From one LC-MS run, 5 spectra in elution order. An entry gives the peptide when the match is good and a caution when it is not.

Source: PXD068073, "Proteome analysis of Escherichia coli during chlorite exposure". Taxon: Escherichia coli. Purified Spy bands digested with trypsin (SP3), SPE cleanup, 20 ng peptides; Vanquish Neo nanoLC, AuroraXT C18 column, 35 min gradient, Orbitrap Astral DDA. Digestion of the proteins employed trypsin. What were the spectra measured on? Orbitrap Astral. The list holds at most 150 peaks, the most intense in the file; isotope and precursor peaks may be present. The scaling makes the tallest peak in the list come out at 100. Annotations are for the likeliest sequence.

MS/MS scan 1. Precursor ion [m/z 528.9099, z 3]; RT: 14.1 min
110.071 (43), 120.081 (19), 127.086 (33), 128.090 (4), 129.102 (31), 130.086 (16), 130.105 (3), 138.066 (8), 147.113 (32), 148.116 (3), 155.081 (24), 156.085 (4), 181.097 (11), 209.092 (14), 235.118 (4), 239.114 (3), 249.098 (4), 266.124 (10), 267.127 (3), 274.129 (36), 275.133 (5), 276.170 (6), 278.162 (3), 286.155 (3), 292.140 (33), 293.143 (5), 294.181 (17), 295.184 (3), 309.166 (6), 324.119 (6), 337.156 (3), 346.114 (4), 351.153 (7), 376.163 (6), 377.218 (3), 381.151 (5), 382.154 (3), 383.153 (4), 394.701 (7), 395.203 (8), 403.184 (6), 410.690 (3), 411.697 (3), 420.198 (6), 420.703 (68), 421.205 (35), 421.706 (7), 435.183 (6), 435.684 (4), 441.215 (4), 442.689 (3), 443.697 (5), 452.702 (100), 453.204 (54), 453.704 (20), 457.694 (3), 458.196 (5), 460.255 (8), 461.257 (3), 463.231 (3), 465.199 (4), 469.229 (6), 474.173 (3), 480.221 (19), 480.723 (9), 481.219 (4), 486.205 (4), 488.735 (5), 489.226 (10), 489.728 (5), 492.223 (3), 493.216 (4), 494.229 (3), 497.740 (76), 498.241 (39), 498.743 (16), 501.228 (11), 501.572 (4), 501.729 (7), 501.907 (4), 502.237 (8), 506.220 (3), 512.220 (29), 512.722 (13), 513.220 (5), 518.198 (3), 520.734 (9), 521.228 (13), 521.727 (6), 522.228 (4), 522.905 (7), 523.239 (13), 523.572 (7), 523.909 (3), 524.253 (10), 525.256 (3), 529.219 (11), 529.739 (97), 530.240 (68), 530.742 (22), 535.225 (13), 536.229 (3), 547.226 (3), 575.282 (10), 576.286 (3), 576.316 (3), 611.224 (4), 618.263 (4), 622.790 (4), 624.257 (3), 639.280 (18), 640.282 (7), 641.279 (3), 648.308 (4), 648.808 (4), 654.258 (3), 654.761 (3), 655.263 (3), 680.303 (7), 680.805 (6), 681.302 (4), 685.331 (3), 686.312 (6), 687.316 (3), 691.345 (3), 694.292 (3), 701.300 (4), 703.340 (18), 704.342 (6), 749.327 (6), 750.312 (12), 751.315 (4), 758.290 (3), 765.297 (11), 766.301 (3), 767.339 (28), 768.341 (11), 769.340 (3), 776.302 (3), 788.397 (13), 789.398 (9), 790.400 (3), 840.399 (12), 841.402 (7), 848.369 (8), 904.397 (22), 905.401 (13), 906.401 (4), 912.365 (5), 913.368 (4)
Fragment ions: 147.113 [y1+], 576.316 [y5+], 691.345 [y6+], 788.397 [y7+], 394.701 [y7++], 463.231 [y8++], 622.790 [y11++], 680.303 [y12++], 129.102 [y1-H2O+], 130.086 [y1-NH3+], 648.308 [y12-CH4SO++], 209.092 [b2-NH3+], 324.119 [b3-NH3+], 654.258 [b12-H2O++], 522.905 [parent-H2O+++], 110.071 [imm. H], 130.105 [y1-H2O+ M+1], 148.116 [y1+ M+1], 523.239 [parent-H2O+++ M+1], 523.572 [parent-H2O+++ M+2], 523.909 [parent-H2O+++ M+3], 648.808 [y12-CH4SO++ M+1], 654.761 [b12-H2O++ M+1], 655.263 [b12-H2O++ M+2], 680.805 [y12++ M+1], 681.302 [y12++ M+2], 789.398 [y7+ M+1], 790.400 [y7+ M+2]
Leading candidate: QPDAM(+15.99)THPDGMQIK (99%)
PTMs: oxidation on M5
Intensity explained: 15%
Cleavages seen: 7 of 13
Protein: cAMP-activated global transcriptional regulator CRP (crp, P0ACK0)
Protein positions: 154-167
Taxon: Escherichia coli

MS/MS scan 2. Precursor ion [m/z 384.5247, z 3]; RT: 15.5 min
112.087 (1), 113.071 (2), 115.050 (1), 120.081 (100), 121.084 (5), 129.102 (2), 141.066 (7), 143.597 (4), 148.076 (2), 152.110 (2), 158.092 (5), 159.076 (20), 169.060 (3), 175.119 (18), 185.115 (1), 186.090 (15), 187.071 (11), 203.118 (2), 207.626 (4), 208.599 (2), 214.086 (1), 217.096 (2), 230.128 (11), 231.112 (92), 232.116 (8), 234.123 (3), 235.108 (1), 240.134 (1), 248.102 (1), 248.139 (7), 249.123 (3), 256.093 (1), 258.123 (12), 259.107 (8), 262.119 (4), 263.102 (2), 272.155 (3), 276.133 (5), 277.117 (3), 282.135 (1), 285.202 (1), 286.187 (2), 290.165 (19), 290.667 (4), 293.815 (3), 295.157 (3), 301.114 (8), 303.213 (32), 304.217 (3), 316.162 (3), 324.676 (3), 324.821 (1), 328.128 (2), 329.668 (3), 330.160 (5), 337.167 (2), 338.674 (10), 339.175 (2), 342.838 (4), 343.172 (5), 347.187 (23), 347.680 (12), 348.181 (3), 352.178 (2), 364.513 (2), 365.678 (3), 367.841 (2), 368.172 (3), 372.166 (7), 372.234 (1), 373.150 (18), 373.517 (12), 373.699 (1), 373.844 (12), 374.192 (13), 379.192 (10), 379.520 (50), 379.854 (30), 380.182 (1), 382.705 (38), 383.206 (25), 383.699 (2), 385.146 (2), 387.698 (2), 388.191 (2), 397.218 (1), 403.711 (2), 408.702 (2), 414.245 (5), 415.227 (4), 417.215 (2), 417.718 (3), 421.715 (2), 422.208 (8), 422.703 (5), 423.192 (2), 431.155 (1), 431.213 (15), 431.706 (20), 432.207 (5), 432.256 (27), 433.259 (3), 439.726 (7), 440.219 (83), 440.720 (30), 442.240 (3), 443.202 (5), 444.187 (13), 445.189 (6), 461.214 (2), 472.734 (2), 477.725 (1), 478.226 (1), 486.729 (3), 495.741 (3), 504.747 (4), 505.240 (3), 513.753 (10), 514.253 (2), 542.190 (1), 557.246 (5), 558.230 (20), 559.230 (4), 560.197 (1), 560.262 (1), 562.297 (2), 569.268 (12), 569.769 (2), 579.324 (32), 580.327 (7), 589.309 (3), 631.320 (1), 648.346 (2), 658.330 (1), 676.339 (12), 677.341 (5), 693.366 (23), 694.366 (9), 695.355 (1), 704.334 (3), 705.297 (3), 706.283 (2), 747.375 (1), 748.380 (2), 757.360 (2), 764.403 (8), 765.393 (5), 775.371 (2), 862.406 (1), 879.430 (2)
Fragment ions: 347.187 [y3+], 282.135 [y5++], 263.102 [b2+], 589.309 [b5+], 676.339 [b6+], 129.102 [y1-H2O+], 330.160 [y3-NH3+], 658.330 [b6-H2O+], 235.108 [a2+], 120.081 [imm. F], 121.084 [imm. F M+1], 677.341 [b6+ M+1]
Leading candidate: FDNIVSEAEK (65%)
Further peaks fit a co-eluting peptide: QFNANFEKR [z=3] - 175.119 [y1+], 276.133 [b2+], 303.213 [y2+], 432.256 [y3+], 461.214 [b4+], 579.324 [y4+], 693.366 [y5+], 764.403 [y6+]

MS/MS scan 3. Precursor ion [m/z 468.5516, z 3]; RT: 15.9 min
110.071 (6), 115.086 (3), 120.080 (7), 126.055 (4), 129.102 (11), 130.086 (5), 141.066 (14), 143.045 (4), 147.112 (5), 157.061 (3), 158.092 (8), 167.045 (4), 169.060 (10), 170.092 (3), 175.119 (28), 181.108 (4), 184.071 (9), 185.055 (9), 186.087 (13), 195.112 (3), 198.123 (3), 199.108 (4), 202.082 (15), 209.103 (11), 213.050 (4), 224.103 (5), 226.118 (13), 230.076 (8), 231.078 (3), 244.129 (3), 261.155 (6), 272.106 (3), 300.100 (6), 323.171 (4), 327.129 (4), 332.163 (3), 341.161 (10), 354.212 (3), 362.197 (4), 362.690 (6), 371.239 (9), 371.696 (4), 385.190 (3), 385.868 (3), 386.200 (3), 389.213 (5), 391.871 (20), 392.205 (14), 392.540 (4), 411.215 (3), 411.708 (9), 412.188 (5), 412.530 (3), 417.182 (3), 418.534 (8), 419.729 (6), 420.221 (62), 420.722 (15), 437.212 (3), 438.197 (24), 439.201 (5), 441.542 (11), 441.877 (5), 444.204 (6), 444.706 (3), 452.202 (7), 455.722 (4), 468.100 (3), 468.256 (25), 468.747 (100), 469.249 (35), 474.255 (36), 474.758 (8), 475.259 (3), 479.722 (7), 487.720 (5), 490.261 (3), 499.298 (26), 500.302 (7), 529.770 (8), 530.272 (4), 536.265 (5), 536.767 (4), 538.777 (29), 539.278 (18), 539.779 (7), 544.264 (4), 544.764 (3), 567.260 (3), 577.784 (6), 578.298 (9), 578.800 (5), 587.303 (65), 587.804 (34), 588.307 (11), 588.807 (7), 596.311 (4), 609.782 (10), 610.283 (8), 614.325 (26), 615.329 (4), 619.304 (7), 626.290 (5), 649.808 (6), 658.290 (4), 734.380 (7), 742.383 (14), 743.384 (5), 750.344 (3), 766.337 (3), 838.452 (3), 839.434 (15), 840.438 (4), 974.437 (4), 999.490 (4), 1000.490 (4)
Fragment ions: 147.112 [y1+], 261.155 [y2+], 389.213 [y3+], 195.112 [y3++], 490.261 [y4+], 619.304 [y5+], 766.337 [y6+], 452.202 [y7++], 974.437 [y8+], 487.720 [y8++], 544.264 [y9++], 609.782 [y10++], 186.087 [b2+], 129.102 [y1-H2O+], 130.086 [y1-NH3+], 244.129 [y2-NH3+], 455.722 [y8-CH4SO++], 577.784 [y10-CH4SO++], 658.290 [y11-NH3++], 169.060 [b2-NH3+], 300.100 [b3-NH3+], 158.092 [a2+], 110.071 [imm. H], 544.764 [y9++ M+1], 610.283 [y10++ M+1]
Leading candidate: ANMLAHM(+15.99)ETQNK (85%)
PTMs: oxidation on M7
Intensity explained: 13%
Cleavages seen: 10 of 11
Protein: Periplasmic chaperone Spy (spy, Q8XDZ4)
Protein positions: 114-125
Taxon: Escherichia coli

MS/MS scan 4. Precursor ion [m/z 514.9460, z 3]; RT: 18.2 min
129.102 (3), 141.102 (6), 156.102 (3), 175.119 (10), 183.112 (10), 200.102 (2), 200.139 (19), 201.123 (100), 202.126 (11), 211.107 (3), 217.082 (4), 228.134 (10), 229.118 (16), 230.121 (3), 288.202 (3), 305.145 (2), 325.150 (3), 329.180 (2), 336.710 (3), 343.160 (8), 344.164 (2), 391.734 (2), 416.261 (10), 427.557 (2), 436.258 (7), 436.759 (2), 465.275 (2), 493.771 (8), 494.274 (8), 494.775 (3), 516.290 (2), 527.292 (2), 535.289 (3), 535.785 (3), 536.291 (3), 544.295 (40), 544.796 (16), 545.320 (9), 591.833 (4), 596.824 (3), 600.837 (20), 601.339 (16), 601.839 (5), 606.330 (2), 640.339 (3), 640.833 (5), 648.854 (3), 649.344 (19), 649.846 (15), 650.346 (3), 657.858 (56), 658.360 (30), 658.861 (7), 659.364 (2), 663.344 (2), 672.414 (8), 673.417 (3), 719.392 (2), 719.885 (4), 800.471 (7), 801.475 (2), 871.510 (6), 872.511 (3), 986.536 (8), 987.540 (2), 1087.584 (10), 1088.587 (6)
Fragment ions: 175.119 [y1+], 288.202 [y2+], 416.261 [y3+], 672.414 [y5+], 336.710 [y5++], 800.471 [y6+], 871.510 [y7+], 436.258 [y7++], 986.536 [y8+], 493.771 [y8++], 1087.584 [y9+], 544.295 [y9++], 600.837 [y10++], 657.858 [y11++], 229.118 [b2+], 343.160 [b3+], 527.292 [y4-NH3+], 535.289 [y9-H2O++], 591.833 [y10-H2O++], 648.854 [y11-H2O++], 649.344 [y11-NH3++], 211.107 [b2-H2O+], 325.150 [b3-H2O+], 201.123 [a2+], 200.102 [int. AQ], 200.139 [int. LN-CO], 217.082 [int. TD], 228.134 [int. LN], 329.180 [int. NLT], 202.126 [a2+ M+1], 230.121 [b2+ M+1], 344.164 [b3+ M+1], 436.759 [y7++ M+1], 494.274 [y8++ M+1], 494.775 [y8++ M+2], 544.796 [y9++ M+1], 601.339 [y10++ M+1], 601.839 [y10++ M+2], 649.846 [y11-NH3++ M+1], 650.346 [y11-NH3++ M+2], 658.360 [y11++ M+1], 658.861 [y11++ M+2], 659.364 [y11++ M+3], 673.417 [y5+ M+1], 801.475 [y6+ M+1], 872.511 [y7+ M+1], 987.540 [y8+ M+1], 1088.587 [y9+ M+1]
Leading candidate: DLNLTDAQKQQIR (99%)
PTMs: none
Intensity explained: 89%
Cleavages seen: 10 of 12
Protein: Periplasmic chaperone Spy (spy, Q8XDZ4)
Protein positions: 54-66
Taxon: Escherichia coli

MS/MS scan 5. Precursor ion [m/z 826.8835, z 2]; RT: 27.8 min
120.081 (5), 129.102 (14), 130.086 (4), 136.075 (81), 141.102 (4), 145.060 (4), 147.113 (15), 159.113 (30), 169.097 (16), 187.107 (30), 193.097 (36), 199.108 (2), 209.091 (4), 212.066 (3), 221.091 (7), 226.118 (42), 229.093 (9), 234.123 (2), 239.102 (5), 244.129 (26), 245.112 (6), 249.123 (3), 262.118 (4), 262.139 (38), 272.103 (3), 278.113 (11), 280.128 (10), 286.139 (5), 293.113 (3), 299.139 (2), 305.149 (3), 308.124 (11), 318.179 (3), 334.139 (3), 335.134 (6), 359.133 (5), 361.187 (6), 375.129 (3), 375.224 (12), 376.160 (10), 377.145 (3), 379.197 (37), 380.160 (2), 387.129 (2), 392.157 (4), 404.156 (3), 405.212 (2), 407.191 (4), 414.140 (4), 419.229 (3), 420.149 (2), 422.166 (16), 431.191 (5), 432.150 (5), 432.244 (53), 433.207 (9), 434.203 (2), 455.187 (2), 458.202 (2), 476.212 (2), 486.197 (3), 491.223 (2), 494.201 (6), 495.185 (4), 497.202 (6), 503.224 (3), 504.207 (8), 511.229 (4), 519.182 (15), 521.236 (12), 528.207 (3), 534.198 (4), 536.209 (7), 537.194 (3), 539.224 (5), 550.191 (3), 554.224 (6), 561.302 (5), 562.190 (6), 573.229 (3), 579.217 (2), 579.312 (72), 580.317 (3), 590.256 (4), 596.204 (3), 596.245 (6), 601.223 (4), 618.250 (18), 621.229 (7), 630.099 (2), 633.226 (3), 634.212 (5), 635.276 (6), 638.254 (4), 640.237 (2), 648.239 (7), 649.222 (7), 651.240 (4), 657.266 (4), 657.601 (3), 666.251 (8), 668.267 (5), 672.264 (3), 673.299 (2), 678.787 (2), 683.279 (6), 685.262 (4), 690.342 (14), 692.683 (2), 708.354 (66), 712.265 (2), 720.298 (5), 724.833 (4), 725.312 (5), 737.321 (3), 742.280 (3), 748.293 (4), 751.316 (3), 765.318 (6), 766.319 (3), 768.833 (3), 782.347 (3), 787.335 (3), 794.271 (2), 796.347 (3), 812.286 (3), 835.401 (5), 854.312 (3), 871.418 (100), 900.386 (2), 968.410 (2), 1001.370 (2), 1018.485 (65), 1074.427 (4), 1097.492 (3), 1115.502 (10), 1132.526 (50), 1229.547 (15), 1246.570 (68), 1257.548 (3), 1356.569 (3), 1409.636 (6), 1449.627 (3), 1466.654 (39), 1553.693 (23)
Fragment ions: 147.113 [y1+], 262.139 [y2+], 375.224 [y3+], 432.244 [y4+], 579.312 [y5+], 708.354 [y6+], 871.418 [y7+], 1018.485 [y8+], 1132.526 [y9+], 1246.570 [y10+], 1409.636 [y11+], 1466.654 [y12+], 1553.693 [y13+], 187.107 [b2+], 244.129 [b3+], 407.191 [b4+], 521.236 [b5+], 635.276 [b6+], 782.347 [b7+], 129.102 [y1-H2O+], 130.086 [y1-NH3+], 245.112 [y2-NH3+], 561.302 [y5-H2O+], 690.342 [y6-H2O+], 1115.502 [y9-NH3+], 1229.547 [y10-NH3+], 1449.627 [y12-NH3+], 724.833 [y12-H2O++], 725.312 [y12-NH3++], 768.833 [y13-NH3++], 169.097 [b2-H2O+], 226.118 [b3-H2O+], 503.224 [b5-H2O+], 504.207 [b5-NH3+], 618.250 [b6-NH3+], 765.318 [b7-NH3+], 159.113 [a2+], 379.197 [a4+], 145.060 [int. SG], 193.097 [int. GY-CO], 221.091 [int. GY], 229.093 [int. NN], 234.123 [int. NF-CO], 262.118 [int. NF], 278.113 [int. YN], 286.139 [int. GLD], 293.113 [int. YE], 308.124 [int. SGY], 318.179 [int. FGL], 334.139 [int. EFG], 335.134 [int. GYN], 376.160 [int. NNF], 392.157 [int. YNN], 422.166 [int. SGYN], 433.207 [int. FGLD], 497.202 [int. YEFG], 539.224 [int. YNNF], 554.224 [int. NFYE], 120.081 [imm. F], 136.075 [imm. Y], 580.317 [y5+ M+1], 766.319 [b7-NH3+ M+1]
Leading candidate: VSGYNNFYEFGLDK (99%)
PTMs: none
Intensity explained: 79%
Cleavages seen: 13 of 13
Protein: Protein-methionine-sulfoxide reductase catalytic subunit MsrP (msrP, Q8XB74)
Protein positions: 84-97
Taxon: Escherichia coli